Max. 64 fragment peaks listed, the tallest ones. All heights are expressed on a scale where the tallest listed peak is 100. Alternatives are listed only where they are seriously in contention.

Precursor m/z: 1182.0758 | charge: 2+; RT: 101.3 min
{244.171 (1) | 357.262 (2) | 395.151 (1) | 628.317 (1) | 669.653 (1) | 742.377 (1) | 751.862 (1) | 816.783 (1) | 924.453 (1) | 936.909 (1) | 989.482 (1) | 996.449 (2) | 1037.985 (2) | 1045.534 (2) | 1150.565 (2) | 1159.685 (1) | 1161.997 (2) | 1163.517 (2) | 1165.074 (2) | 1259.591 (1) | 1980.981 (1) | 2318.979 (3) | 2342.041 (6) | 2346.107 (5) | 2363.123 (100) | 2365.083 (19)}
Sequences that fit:
1. SEGLQLNFQQNVDDAM(+15.99)TVLPK: about even
Precursor neutral mass: 2362.137 Da
Fragment annotation: 742.377 is b7; 1045.534 is y18^2; 1259.591 is b11

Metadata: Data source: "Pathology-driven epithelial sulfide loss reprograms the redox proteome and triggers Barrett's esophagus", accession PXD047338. The sample was obtained from Homo sapiens. The sample was digested using trypsin. Instrument = timsTOF Pro 2.